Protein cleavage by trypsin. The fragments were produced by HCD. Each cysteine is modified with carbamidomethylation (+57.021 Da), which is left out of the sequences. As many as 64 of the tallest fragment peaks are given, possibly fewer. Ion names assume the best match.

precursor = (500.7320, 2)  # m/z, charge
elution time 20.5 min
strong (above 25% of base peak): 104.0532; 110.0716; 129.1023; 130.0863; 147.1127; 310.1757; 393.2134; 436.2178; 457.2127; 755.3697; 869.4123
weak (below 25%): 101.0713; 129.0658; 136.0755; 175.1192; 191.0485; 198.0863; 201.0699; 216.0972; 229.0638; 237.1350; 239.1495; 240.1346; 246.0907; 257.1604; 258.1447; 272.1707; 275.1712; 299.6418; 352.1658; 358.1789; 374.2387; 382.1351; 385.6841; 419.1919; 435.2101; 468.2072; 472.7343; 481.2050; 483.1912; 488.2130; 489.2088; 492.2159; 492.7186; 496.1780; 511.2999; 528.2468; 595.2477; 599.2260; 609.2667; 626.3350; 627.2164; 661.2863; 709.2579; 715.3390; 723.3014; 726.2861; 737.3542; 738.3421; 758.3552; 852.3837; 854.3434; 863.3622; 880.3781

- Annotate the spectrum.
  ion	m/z
y1 +K	147.1127
y2 +Q	275.1712
y3 +V	374.2387
y4 +H	511.2999
y5 +D	626.3350
y6 +E	755.3697
y7 +N	869.4123
y7^2	435.2101
b2 +MN	246.0907
b5 +EDH	627.2164
b6 +V	726.2861
b7 +Q	854.3434
y1-H2O	129.1023
y1-NH3	130.0863
y2-H2O	257.1604
y2-NH3	258.1447
y6-H2O	737.3542
y6-NH3	738.3421
y7-NH3	852.3837
b2-NH3	229.0638
b6-NH3	709.2579
a5	599.2260
prec-NH3^2	492.2159
internal-HV	237.1350
internal-EDH	382.1351
internal-EDHV	481.2050
internal-NEDH	496.1780
Q immonium	101.0713
M immonium	104.0532
H immonium	110.0716
prec-NH3^2 iso1	492.7186

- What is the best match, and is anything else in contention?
  MNEDHVQK, probability 0.99

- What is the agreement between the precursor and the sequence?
  The theoretical m/z is 500.7295, which gives an error of +5.1 ppm.

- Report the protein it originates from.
  Serine/threonine-protein kinase RIO3 (RIOK3, O14730), residues 491 to 498.

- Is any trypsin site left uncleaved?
  Zero.

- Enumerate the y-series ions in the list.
  y1, y2, y3, y4, y5, y6 and y7.